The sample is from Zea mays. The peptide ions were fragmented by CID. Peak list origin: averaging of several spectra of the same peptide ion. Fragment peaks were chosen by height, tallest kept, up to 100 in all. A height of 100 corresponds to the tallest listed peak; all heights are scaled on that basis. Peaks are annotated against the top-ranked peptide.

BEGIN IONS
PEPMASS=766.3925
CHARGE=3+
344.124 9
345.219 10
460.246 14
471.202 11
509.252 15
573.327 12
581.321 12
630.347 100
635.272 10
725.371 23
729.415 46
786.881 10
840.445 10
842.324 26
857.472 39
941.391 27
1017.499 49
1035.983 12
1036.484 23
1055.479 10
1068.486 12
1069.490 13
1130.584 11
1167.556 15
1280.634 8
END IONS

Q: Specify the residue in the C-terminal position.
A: R = arginine.

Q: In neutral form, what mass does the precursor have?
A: Using (m/z − 1.00728) × 3, the mass is 2296.156 Da.

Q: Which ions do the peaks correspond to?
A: y3 +GIR 345.219 | y4 +D 460.246 | y5 +L 573.327 | y6 +G 630.347 | y7 +V 729.415 | y8 +Q 857.472 | y9 +C[Carbamidomethyl] 1017.499 | y9^2 509.252 | y10 +L 1130.584 | y14^2 786.881 | y20^2 1035.983 | b6 581.321 | b8 +GS 725.371 | b11 +PMD 1068.486 | b12 +V 1167.556 | b13 +L 1280.634 | y8-17 840.445 | int. PMD 344.124 | y20^2 iso1 1036.484 | b11 iso1 1069.490

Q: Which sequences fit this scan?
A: LLPEGAGSPMDVLC[Carbamidomethyl]QVGLDGIR
Confidence: firm

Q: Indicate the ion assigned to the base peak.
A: The annotation at m/z 630.347 is y6, which stands for the last 6 residues (GLDGIR), charge 1+.